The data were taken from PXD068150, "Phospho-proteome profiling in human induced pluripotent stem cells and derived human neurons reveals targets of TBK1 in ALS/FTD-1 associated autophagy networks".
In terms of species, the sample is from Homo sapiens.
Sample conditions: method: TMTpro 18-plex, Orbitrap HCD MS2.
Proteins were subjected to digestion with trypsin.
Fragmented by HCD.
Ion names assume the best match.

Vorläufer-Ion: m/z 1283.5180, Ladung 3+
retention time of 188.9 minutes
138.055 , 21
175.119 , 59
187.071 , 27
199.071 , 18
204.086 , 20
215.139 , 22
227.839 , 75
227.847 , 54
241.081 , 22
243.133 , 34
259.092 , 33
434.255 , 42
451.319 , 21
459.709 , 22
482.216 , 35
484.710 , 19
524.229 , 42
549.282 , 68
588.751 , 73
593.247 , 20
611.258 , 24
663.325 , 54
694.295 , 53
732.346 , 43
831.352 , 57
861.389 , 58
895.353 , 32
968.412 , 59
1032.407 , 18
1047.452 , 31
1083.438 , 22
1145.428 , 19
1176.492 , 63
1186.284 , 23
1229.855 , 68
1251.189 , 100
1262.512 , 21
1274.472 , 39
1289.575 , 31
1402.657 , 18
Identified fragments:
175.12 y1 +R
482.22 y3 +FC(cam)
611.26 y4 +E
895.35 y6 +HM(ox)
1032.41 y7 +H
434.26 b1 +(tmtpro)-E
549.28 b2 +D
663.33 b3 +N
1145.43 b7
1274.47 b8 +E
593.25 y4-H2O
694.30 y5-CH4SO
831.35 y6-CH4SO
968.41 y7-CH4SO
1083.44 y8-CH4SO
732.35 b4-H3PO4
861.39 b5-H3PO4
1047.45 b7-H3PO4
1176.49 b8-H3PO4
1289.58 b9-H3PO4
1402.66 b10-H3PO4
187.07 internal EG
215.14 internal EI-CO
241.08 internal EE-H2O
243.13 internal EI
259.09 internal EE
Candidates:
* (tmtpro)-EDNS(ph)EGEEILEEVGGDLEEEDDHHM(ox)EFC(cam)R | very high
PTMs: a TMTpro tag on the N-terminus, phosphorylation on S4, oxidation on M25 and carbamidomethylation on C28
Monoisotopic mass: 3847.5311 Da
Intensity explained: 63%
Backbone bonds with an ion: 10 of 28
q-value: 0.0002
Protein: Chromodomain-helicase-DNA-binding protein 4 (CHD4, Q14839)
Organism: Homo sapiens
Neutral mass: 3847.532 Da